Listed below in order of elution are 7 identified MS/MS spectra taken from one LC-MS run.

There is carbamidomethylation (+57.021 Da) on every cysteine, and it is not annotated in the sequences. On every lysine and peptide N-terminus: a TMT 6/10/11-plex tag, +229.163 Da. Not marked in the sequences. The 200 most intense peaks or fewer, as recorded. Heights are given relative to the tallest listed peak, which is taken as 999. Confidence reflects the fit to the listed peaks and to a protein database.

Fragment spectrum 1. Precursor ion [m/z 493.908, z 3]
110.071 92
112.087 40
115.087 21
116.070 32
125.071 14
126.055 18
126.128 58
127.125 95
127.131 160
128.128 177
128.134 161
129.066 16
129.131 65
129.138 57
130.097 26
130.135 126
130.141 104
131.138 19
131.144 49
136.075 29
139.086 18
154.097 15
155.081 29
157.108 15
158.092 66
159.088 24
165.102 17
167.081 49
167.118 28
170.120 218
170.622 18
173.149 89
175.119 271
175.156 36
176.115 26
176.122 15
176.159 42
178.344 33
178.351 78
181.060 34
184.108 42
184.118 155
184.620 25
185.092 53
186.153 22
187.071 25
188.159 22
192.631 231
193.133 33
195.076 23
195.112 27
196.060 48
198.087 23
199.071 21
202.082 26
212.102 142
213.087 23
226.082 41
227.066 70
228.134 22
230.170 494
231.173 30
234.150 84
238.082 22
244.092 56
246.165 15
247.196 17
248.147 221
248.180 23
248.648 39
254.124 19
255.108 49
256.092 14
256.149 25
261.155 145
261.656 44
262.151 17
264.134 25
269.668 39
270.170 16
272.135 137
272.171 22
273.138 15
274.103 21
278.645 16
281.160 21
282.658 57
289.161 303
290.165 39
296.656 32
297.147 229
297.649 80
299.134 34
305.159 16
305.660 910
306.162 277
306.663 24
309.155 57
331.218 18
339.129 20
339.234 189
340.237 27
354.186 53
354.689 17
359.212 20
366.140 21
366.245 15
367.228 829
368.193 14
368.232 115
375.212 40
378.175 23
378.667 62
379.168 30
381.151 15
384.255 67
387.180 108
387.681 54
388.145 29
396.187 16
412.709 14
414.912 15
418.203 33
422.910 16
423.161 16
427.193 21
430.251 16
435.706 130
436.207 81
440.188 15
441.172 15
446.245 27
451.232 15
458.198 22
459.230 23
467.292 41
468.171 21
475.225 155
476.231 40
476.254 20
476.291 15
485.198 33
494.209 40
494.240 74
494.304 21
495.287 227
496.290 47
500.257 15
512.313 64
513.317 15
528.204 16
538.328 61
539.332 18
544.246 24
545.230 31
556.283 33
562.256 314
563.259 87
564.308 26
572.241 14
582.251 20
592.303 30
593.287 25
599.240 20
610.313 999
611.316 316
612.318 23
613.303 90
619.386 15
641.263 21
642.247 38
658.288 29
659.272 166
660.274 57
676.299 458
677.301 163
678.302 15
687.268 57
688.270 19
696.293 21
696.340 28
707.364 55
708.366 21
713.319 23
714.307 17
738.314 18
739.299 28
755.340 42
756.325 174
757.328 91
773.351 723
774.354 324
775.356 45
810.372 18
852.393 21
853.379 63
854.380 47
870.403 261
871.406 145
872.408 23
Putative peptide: HQDPPNSGENR
Estimated probability: 0.99
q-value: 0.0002
Ion assignments:
110.071: immonium H
112.087: immonium R-NH3
126.128: reporter
127.125: reporter
127.131: reporter
128.128: reporter
128.134: reporter
129.131: reporter
129.138: reporter
130.135: reporter
130.141: reporter
131.138: reporter
131.144: reporter
157.108: y1-H2O+
158.092: y1-NH3+
167.118: internal PP-CO
175.119: y1+
176.122: y1+ isotope
184.108: internal PN-CO
184.118: b1++
184.620: b1++ isotope
185.092: internal DP-CO
187.071: internal GE
195.112: internal PP
202.082: internal NS
212.102: internal PN
213.087: internal DP
230.170: whole tag
231.173: whole tag isotope
244.092: internal QD
248.147: b2++
248.648: b2++ isotope
256.092: internal SGE-H2O
272.135: y2-NH3+
273.138: y2-NH3+ isotope
274.103: internal SGE
289.161: y2+
290.165: y2+ isotope
296.656: b3-H2O++
297.147: b3-NH3++
297.649: b3-NH3++ isotope
299.134: internal PNS
305.660: b3++
306.162: b3++ isotope
306.663: b3++ 2nd isotope
309.155: internal PPN
339.234: a1+
340.237: a1+ isotope
354.186: b4++
354.689: b4++ isotope
367.228: b1+
368.232: b1+ isotope
378.175: y7-H2O++
378.667: y7-NH3++
379.168: y7-NH3++ isotope
387.180: y7++
387.681: y7++ isotope
388.145: internal NSGE
396.187: internal PPNS
418.203: y3+
427.193: y8-NH3++
435.706: y8++
436.207: y8++ isotope
458.198: y4-NH3+
467.292: a2+
475.225: y4+
476.231: y4+ isotope
485.198: internal PNSGE
544.246: y5-H2O+
545.230: y5-NH3+
562.256: y5+
563.259: y5+ isotope
582.251: internal PPNSGE
592.303: b3-H2O+
593.287: b3-NH3+
599.240: internal PNSGEN
610.313: b3+
611.316: b3+ isotope
612.318: b3+ 2nd isotope
658.288: y6-H2O+
659.272: y6-NH3+
660.274: y6-NH3+ isotope
676.299: y6+
677.301: y6+ isotope
678.302: y6+ 2nd isotope
707.364: b4+
708.366: b4+ isotope
755.340: y7-H2O+
756.325: y7-NH3+
757.328: y7-NH3+ isotope
773.351: y7+
774.354: y7+ isotope
775.356: y7+ 2nd isotope
852.393: y8-H2O+
853.379: y8-NH3+
854.380: y8-NH3+ isotope
870.403: y8+
871.406: y8+ isotope
872.408: y8+ 2nd isotope

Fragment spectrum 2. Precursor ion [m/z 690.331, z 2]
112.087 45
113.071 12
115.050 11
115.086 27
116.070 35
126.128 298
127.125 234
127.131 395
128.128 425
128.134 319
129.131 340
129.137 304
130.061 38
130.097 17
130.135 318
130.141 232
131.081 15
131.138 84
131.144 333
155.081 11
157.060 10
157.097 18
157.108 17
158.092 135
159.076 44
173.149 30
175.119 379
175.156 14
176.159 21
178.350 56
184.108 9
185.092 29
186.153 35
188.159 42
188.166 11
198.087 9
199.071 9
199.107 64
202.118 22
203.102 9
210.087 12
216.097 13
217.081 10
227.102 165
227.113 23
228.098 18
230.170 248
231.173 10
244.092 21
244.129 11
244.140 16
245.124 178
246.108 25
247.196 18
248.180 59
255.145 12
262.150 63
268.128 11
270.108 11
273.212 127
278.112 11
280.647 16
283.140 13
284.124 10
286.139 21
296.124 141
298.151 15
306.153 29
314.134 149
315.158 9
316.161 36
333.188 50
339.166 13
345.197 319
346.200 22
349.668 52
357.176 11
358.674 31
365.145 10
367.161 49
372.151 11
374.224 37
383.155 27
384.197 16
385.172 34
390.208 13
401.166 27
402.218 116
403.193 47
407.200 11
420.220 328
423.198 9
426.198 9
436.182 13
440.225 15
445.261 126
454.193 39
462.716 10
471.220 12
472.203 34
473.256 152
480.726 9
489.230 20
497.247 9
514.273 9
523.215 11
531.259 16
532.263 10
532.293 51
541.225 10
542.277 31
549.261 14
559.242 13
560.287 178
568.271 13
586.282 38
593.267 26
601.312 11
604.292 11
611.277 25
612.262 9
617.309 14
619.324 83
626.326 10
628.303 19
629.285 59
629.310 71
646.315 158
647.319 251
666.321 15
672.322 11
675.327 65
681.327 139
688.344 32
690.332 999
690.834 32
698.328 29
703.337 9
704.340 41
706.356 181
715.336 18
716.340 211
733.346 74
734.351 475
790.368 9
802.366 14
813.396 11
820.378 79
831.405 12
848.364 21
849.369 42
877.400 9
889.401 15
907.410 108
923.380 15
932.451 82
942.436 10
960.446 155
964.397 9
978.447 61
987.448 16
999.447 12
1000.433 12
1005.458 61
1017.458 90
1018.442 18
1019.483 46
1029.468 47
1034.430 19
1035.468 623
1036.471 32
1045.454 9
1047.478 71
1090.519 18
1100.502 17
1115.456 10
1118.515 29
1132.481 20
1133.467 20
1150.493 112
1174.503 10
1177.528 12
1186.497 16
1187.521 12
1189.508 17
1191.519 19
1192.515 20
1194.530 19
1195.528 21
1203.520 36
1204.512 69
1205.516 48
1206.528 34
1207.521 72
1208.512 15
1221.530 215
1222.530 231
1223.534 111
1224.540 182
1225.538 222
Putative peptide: DGASSSPESASR
Estimated probability: 0.99
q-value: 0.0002
Ion assignments:
112.087: immonium R-NH3
126.128: reporter
127.125: reporter
127.131: reporter
128.128: reporter
128.134: reporter
129.131: reporter
129.137: reporter
130.135: reporter
130.141: reporter
131.081: internal AS-CO
131.138: reporter
131.144: reporter
157.097: internal SP-CO
157.108: y1-H2O+
158.092: y1-NH3+
159.076: internal AS
175.119: y1+
185.092: internal SP
198.087: internal GAS-H2O
199.071: internal ES-H2O
199.107: internal PE-CO
216.097: internal GAS
217.081: internal ES
227.102: internal PE
228.098: internal ASS-H2O
230.170: whole tag
231.173: whole tag isotope
244.140: y2-H2O+
245.124: y2-NH3+
246.108: internal ASS
262.150: y2+
296.124: internal SPE-H2O
314.134: internal SPE
316.161: y3-NH3+
333.188: y3+
345.197: b1+
346.200: b1+ isotope
374.224: a2+
385.172: internal PESA
401.166: internal SSPE
402.218: b2+
403.193: y4-NH3+
420.220: y4+
445.261: a3+
472.203: internal PESAS
473.256: b3+
480.726: y10-H2O++
532.293: a4+
542.277: b4-H2O+
549.261: y5+
560.287: b4+
619.324: a5+
628.303: y6-H2O+
629.285: y6-NH3+
629.310: b5-H2O+
646.315: y6+
647.319: b5+
681.327: p-H2O++
690.332: p++
690.834: p++ isotope
706.356: a6+
715.336: y7-H2O+
716.340: b6-H2O+
733.346: y7+
734.351: b6+
802.366: y8-H2O+
813.396: b7-H2O+
820.378: y8+
831.405: b7+
889.401: y9-H2O+
907.410: y9+
932.451: a8+
942.436: b8-H2O+
960.446: b8+
978.447: y10+
1017.458: y11-H2O+
1018.442: y11-NH3+
1019.483: a9+
1029.468: b9-H2O+
1035.468: y11+
1036.471: y11+ isotope
1047.478: b9+
1090.519: a10+
1100.502: b10-H2O+
1118.515: b10+

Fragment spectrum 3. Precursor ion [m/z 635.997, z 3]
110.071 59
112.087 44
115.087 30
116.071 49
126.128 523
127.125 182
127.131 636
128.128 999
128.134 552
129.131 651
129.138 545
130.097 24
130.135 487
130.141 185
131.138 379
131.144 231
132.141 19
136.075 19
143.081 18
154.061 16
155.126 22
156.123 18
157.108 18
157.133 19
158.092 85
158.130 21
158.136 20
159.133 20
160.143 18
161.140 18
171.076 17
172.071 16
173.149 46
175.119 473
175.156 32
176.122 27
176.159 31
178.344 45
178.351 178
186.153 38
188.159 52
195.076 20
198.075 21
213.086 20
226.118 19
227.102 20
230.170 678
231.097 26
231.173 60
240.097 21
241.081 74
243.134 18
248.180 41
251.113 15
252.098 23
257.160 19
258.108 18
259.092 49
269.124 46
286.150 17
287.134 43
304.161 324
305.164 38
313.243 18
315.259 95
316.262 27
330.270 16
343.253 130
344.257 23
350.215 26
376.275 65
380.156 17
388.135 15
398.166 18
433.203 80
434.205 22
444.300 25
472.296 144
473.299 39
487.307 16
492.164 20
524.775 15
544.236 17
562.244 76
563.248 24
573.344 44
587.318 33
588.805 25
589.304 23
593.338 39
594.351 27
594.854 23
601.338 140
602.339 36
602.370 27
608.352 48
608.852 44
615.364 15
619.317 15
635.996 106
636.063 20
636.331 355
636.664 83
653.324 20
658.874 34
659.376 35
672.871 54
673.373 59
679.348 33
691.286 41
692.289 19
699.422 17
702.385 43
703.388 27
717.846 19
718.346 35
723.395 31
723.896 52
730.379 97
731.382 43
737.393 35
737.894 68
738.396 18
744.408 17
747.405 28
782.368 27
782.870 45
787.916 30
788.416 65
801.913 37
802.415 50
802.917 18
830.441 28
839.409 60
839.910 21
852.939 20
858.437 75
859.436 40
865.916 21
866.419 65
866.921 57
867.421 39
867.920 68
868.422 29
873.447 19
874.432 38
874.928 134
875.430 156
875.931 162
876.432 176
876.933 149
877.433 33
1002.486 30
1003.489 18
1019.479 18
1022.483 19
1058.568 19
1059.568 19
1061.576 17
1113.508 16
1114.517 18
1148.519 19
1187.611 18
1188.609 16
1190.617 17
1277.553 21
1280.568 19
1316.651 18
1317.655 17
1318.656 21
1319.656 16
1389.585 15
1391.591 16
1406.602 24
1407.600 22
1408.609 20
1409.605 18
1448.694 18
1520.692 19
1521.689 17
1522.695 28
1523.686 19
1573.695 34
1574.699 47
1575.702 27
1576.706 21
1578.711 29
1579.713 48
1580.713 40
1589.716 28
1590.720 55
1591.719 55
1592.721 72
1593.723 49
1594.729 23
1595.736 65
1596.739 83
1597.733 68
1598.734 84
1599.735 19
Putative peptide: LEEEQKEEEER
Estimated probability: 0.99
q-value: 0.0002
Ion assignments:
112.087: immonium R-NH3
126.128: reporter
127.125: reporter
127.131: reporter
128.128: reporter
128.134: reporter
129.131: reporter
129.138: reporter
130.135: reporter
130.141: reporter
131.138: reporter
131.144: reporter
132.141: reporter isotope
157.108: y1-H2O+
158.092: y1-NH3+
175.119: y1+
176.122: y1+ isotope
230.170: whole tag
231.173: whole tag isotope
286.150: y2-H2O+
287.134: y2-NH3+
304.161: y2+
305.164: y2+ isotope
315.259: a1+
316.262: a1+ isotope
343.253: b1+
344.257: b1+ isotope
388.135: internal EEE
433.203: y3+
434.205: y3+ isotope
444.300: a2+
472.296: b2+
473.299: b2+ isotope
524.775: y6++
544.236: y4-H2O+
562.244: y4+
563.248: y4+ isotope
573.344: a3+
588.805: y7++
589.304: y7++ isotope
601.338: b3+
602.339: b3+ isotope
608.352: b6++
608.852: b6++ isotope
615.364: internal EQK
635.996: p+++
653.324: y8++
672.871: b7++
673.373: b7++ isotope
691.286: y5+
692.289: y5+ isotope
702.385: a4+
703.388: a4+ isotope
717.846: y9++
730.379: b4+
731.382: b4+ isotope
737.393: b8++
744.408: internal EEQK
782.368: y10++
782.870: y10++ isotope
801.913: b9++
802.415: b9++ isotope
802.917: b9++ 2nd isotope
830.441: a5+
858.437: b5+
859.436: b5+ isotope

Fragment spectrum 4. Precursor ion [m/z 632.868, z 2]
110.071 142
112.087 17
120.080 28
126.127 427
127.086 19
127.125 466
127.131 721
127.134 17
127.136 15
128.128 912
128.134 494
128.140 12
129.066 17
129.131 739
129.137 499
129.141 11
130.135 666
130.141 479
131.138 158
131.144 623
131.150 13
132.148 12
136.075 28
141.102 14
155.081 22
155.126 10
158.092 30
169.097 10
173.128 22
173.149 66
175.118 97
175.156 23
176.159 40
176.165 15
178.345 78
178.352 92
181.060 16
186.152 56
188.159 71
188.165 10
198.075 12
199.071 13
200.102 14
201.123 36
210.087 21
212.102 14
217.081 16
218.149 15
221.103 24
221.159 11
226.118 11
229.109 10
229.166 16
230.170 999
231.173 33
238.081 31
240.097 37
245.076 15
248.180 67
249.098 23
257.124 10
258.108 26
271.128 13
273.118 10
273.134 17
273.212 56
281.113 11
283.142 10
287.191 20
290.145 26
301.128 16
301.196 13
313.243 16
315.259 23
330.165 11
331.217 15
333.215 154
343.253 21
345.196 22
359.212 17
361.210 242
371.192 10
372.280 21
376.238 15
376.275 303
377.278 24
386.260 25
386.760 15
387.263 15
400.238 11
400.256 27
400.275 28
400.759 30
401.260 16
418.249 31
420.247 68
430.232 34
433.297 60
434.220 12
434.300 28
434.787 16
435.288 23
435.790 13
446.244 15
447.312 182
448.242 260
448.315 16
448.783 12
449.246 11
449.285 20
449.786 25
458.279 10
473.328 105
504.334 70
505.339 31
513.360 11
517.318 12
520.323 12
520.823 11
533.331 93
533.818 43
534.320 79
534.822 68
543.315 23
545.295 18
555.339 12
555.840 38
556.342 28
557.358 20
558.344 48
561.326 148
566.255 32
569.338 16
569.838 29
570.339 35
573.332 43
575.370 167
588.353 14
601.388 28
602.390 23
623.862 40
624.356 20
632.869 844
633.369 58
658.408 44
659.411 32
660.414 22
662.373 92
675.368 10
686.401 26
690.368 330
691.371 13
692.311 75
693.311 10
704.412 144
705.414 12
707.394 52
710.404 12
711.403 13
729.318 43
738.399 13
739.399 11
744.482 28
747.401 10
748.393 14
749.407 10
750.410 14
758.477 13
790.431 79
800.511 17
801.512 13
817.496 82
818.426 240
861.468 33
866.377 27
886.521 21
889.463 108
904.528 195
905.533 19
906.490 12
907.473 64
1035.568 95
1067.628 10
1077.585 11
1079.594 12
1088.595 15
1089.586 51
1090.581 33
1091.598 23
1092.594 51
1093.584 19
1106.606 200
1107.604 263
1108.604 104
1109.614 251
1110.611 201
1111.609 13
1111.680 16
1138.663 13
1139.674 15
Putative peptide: MSLEQAK
Estimated probability: 0.99
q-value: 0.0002
Ion assignments:
126.127: reporter
127.125: reporter
127.131: reporter
127.134: reporter
127.136: reporter
128.128: reporter
128.134: reporter
128.140: reporter
129.131: reporter
129.137: reporter
129.141: reporter
130.135: reporter
130.141: reporter
131.138: reporter
131.144: reporter
131.150: reporter
132.148: reporter isotope
230.170: whole tag
231.173: whole tag isotope
330.165: internal SLE
333.215: a1+
361.210: b1+
371.192: internal LEQ
376.275: y1+
377.278: y1+ isotope
420.247: a2+
430.232: b2-H2O+
447.312: y2+
448.242: b2+
448.315: y2+ isotope
449.246: b2+ isotope
533.331: a3+
543.315: b3-H2O+
557.358: y3-H2O+
558.344: y3-NH3+
561.326: b3+
575.370: y3+
623.862: p-H2O++
624.356: p-NH3++
632.869: p++
633.369: p++ isotope
662.373: a4+
686.401: y4-H2O+
690.368: b4+
691.371: b4+ isotope
704.412: y4+
705.414: y4+ isotope
790.431: a5+
817.496: y5+
818.426: b5+
861.468: a6+
886.521: y6-H2O+
889.463: b6+
904.528: y6+
905.533: y6+ isotope

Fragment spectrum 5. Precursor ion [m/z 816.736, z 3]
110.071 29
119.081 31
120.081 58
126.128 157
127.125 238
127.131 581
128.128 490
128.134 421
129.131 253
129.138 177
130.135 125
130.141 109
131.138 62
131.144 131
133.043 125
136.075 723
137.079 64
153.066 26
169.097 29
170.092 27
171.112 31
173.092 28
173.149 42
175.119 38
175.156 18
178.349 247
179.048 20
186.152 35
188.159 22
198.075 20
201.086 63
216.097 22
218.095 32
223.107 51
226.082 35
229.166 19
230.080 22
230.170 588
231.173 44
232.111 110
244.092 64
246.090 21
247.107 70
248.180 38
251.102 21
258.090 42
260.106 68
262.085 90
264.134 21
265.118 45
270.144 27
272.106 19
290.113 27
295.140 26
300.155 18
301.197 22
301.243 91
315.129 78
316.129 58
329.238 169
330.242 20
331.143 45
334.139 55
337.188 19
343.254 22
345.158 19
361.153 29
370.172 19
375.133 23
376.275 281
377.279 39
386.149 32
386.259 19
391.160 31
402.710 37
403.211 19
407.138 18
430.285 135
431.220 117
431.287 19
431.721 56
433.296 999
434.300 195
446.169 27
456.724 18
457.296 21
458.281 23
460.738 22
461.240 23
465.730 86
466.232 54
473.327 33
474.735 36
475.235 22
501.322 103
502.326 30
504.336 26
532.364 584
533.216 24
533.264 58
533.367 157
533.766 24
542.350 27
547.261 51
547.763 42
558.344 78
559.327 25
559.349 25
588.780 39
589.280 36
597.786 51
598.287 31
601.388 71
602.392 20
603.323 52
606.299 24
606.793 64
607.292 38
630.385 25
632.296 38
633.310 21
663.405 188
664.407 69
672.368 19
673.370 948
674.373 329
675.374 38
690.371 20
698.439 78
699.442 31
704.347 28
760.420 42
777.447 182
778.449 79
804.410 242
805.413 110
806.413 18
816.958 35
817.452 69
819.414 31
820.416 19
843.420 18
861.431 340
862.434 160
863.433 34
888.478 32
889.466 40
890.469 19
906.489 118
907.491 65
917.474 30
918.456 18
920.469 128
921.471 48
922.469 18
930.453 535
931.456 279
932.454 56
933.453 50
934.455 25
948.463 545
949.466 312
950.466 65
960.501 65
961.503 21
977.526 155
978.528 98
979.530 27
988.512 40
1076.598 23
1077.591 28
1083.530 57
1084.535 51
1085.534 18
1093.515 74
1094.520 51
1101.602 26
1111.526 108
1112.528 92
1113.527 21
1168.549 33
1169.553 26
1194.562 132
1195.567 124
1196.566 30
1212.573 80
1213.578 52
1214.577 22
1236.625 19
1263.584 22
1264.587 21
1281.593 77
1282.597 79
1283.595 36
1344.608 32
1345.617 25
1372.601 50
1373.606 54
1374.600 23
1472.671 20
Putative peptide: VTAGDMGSYTCVAENMVGK
Estimated probability: 0.99
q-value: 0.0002
Ion assignments:
126.128: reporter
127.125: reporter
127.131: reporter
128.128: reporter
128.134: reporter
129.131: reporter
129.138: reporter
130.135: reporter
130.141: reporter
131.138: reporter
131.144: reporter
133.043: immonium C(cam)
136.075: immonium Y
137.079: immonium Y isotope
171.112: internal VA
173.092: internal TA
201.086: internal AE
216.097: internal EN-CO
218.095: internal NM-CO
223.107: internal SY-CO
226.082: internal EN-H2O
230.170: whole tag
231.173: whole tag isotope
232.111: internal CV-CO
244.092: internal EN
246.090: internal NM
247.107: internal YT-H2O
251.102: internal SY
260.106: internal CV
262.085: internal TC
265.118: internal YT
300.155: internal VAE
301.243: a1+
315.129: internal AEN
329.238: b1+
330.242: b1+ isotope
331.143: internal CVA
345.158: internal NMV
361.153: internal TCV
375.133: internal ENM
376.275: y1+
377.279: y1+ isotope
430.285: b2+
431.287: b2+ isotope
433.296: y2+
434.300: y2+ isotope
446.169: internal AENM
473.327: a3+
501.322: b3+
502.326: b3+ isotope
532.364: y3+
533.367: y3+ isotope
558.344: b4+
559.349: b4+ isotope
663.405: y4+
664.407: y4+ isotope
673.370: b5+
674.373: b5+ isotope
675.374: b5+ 2nd isotope
760.420: y5-NH3+
777.447: y5+
778.449: y5+ isotope
804.410: b6+
805.413: b6+ isotope
806.413: b6+ 2nd isotope
843.420: b7-H2O+
861.431: b7+
862.434: b7+ isotope
863.433: b7+ 2nd isotope
888.478: y6-H2O+
889.466: y6-NH3+
890.469: y6-NH3+ isotope
906.489: y6+
907.491: y6+ isotope
920.469: a8+
921.471: a8+ isotope
922.469: a8+ 2nd isotope
930.453: b8-H2O+
931.456: b8-H2O+ isotope
932.454: b8-H2O+ 2nd isotope
933.453: b8-H2O+ 3rd isotope
948.463: b8+
949.466: b8+ isotope
950.466: b8+ 2nd isotope
960.501: y7-NH3+
961.503: y7-NH3+ isotope
977.526: y7+
978.528: y7+ isotope
979.530: y7+ 2nd isotope
1076.598: y8+
1083.530: a9+
1084.535: a9+ isotope
1085.534: a9+ 2nd isotope
1093.515: b9-H2O+
1094.520: b9-H2O+ isotope
1111.526: b9+
1112.528: b9+ isotope
1113.527: b9+ 2nd isotope
1194.562: b10-H2O+
1195.567: b10-H2O+ isotope
1196.566: b10-H2O+ 2nd isotope
1212.573: b10+
1213.578: b10+ isotope
1214.577: b10+ 2nd isotope
1236.625: y9+
1344.608: a11+
1345.617: a11+ isotope
1372.601: b11+
1373.606: b11+ isotope
1374.600: b11+ 2nd isotope

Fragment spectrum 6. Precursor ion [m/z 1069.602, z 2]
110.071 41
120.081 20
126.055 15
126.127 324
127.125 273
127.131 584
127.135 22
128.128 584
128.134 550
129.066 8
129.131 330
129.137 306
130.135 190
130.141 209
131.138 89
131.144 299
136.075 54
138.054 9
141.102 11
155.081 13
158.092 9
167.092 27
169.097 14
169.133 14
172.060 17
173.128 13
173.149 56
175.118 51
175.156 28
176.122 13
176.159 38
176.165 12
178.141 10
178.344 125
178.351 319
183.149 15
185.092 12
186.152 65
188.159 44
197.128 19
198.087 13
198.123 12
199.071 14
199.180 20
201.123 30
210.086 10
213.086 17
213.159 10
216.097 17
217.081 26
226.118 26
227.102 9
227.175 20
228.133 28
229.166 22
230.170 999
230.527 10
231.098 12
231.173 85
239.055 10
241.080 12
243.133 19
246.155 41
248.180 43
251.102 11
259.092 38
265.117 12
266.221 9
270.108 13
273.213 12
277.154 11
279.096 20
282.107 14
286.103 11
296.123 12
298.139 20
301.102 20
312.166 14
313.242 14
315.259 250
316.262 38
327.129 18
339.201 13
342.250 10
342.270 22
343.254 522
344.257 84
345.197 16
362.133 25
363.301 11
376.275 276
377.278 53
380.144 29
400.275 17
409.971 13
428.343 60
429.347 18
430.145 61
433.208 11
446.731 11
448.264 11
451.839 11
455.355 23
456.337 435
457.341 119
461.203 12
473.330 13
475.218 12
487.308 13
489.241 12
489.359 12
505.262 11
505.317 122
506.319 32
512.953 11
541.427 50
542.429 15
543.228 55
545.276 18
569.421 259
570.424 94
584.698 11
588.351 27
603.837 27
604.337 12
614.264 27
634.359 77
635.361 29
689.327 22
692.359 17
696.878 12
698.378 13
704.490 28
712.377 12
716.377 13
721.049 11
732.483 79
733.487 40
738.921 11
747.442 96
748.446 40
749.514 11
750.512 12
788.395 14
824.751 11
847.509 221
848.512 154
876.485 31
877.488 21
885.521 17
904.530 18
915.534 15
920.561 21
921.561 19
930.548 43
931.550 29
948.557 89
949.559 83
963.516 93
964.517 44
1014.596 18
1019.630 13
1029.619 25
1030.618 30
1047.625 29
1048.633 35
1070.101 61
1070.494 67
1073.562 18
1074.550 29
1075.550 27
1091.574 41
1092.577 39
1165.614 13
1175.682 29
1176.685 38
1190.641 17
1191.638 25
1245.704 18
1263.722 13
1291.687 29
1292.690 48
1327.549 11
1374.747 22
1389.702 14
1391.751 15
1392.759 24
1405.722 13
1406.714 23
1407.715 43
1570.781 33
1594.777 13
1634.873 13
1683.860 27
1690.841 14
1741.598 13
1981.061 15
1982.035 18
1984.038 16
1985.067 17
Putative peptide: LLLYDTVQSELEEK
Estimated probability: 0.99
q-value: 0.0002
Ion assignments:
126.127: reporter
127.125: reporter
127.131: reporter
127.135: reporter
128.128: reporter
128.134: reporter
129.131: reporter
129.137: reporter
130.135: reporter
130.141: reporter
131.138: reporter
131.144: reporter
136.075: immonium Y
173.128: internal TV-CO
198.087: internal QS-H2O
199.071: internal DT-H2O
199.180: internal LL-CO
201.123: internal TV
216.097: internal QS
217.081: internal DT
227.175: internal LL
228.133: internal VQ
230.170: whole tag
231.098: internal EE-CO
231.173: whole tag isotope
241.080: internal EE-H2O
243.133: internal EL
251.102: internal YD-CO
259.092: internal EE
277.154: internal LY
279.096: internal YD
315.259: a1+
316.262: a1+ isotope
343.254: b1+
344.257: b1+ isotope
362.133: internal YDT-H2O
376.275: y1+
377.278: y1+ isotope
380.144: internal YDT
428.343: a2+
429.347: a2+ isotope
456.337: b2+
457.341: b2+ isotope
487.308: y2-H2O+
505.262: internal LLYD
505.317: y2+
506.319: y2+ isotope
541.427: a3+
542.429: a3+ isotope
569.421: b3+
570.424: b3+ isotope
634.359: y3+
635.361: y3+ isotope
704.490: a4+
732.483: b4+
733.487: b4+ isotope
747.442: y4+
748.446: y4+ isotope
847.509: b5+
848.512: b5+ isotope
876.485: y5+
877.488: y5+ isotope
920.561: a6+
921.561: a6+ isotope
930.548: b6-H2O+
931.550: b6-H2O+ isotope
948.557: b6+
949.559: b6+ isotope
963.516: y6+
964.517: y6+ isotope
1019.630: a7+
1029.619: b7-H2O+
1030.618: b7-H2O+ isotope
1047.625: b7+
1048.633: b7+ isotope
1073.562: y7-H2O+
1074.550: y7-NH3+
1075.550: y7-NH3+ isotope
1091.574: y7+
1092.577: y7+ isotope
1175.682: b8+
1176.685: b8+ isotope
1190.641: y8+
1291.687: y9+
1389.702: y10-NH3+
1391.751: b10+
1392.759: b10+ isotope
1406.714: y10+

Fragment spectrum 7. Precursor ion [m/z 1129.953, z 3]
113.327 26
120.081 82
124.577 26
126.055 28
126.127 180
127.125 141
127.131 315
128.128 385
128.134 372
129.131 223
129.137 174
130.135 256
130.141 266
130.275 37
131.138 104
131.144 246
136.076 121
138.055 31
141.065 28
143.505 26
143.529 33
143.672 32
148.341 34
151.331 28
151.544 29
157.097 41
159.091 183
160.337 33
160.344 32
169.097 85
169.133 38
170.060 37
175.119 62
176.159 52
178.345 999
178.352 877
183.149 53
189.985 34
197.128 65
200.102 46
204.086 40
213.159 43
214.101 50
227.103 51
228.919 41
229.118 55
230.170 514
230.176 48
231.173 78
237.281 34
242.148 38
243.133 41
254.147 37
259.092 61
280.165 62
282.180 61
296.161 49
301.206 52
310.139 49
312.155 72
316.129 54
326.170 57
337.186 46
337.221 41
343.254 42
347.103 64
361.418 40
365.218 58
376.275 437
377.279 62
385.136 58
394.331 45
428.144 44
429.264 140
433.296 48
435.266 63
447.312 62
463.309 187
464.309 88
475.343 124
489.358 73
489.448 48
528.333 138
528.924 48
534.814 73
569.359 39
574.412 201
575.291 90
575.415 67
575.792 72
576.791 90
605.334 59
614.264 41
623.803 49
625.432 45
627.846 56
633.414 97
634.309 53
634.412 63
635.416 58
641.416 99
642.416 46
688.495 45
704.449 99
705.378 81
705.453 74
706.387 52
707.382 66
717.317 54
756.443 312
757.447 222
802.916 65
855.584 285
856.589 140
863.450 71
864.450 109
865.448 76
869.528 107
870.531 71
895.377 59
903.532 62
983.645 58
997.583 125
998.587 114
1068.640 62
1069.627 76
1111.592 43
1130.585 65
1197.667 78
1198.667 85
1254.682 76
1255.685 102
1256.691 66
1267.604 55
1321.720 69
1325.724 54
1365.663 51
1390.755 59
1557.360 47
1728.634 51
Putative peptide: AQVIDLQAEGYWEELLDTTQPAIVVK
Estimated probability: 0.99
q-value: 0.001
Ion assignments:
126.127: reporter
127.125: reporter
127.131: reporter
128.128: reporter
128.134: reporter
129.131: reporter
129.137: reporter
130.135: reporter
130.141: reporter
131.138: reporter
131.144: reporter
136.076: immonium Y
159.091: immonium W
230.170: whole tag
231.173: whole tag isotope
282.180: internal PAI
301.206: b1+
376.275: y1+
377.279: y1+ isotope
429.264: b2+
475.343: y2+
528.333: b3+
574.412: y3+
575.415: y3+ isotope
641.416: b4+
642.416: b4+ isotope
756.443: b5+
757.447: b5+ isotope
855.584: y6+
856.589: y6+ isotope
869.528: b6+
870.531: b6+ isotope
983.645: y7+
997.583: b7+
998.587: b7+ isotope
1197.667: b9+
1198.667: b9+ isotope
1254.682: b10+
1255.685: b10+ isotope
1256.691: b10+ 2nd isotope

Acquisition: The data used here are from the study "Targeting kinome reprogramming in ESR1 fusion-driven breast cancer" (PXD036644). The study's record names Homo sapiens and Mus musculus. Digestion: trypsin. Instrument and fragmentation method: LTQ Orbitrap, HCD.